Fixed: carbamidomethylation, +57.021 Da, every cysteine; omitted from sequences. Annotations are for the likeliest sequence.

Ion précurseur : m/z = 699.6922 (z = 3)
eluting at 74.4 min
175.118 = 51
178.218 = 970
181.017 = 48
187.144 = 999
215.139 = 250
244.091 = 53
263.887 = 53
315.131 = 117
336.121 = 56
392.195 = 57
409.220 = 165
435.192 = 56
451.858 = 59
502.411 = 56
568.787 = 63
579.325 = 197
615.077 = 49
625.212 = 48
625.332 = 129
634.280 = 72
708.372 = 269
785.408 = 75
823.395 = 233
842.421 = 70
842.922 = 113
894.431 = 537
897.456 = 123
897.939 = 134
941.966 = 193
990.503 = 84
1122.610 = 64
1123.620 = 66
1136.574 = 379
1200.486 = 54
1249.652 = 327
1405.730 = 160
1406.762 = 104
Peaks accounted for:
  175.118 y1
  187.144 a2
  215.139 b2
  244.091 int(QD)
  315.131 int(AQD)
  336.121 int(DYG)
  392.195 y3-NH3
  409.220 y3
  568.787 y9²⁺
  579.325 y5
  625.332 y10²⁺
  708.372 y6
  823.395 y7
  842.421 y14²⁺
  842.922 y14²⁺ M+1
  894.431 y8
  897.939 y15-NH3²⁺
  941.966 y16²⁺
  1136.574 y9
  1249.652 y10
  1405.730 y12
Candidate peptides:
1) TIAQDYGVLK(gg)ADEGISFR, 0.99
Precursor mass error: +0.4 ppm
Matched intensity: 70%
Bonds covered: 11 of 17
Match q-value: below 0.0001
Source protein: Peroxiredoxin-1 (PRDX1, Q06830)
Protein positions: 111-128

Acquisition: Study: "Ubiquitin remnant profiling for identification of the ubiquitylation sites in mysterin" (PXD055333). The sample was taken from Homo sapiens. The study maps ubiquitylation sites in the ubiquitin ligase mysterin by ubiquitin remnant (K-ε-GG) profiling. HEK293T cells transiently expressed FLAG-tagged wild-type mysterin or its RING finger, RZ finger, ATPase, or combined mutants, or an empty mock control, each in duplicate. Sample conditions: strain: HEK293T; material: cells; genotype: mysterin RING finger and RZ finger mutant (H4014N/H4509A) overexpression; extract: K-ε-GG ubiquitin remnant peptide enrichment. Proteins were digested with trypsin. Acquisition: HCD on Orbitrap Fusion Lumos.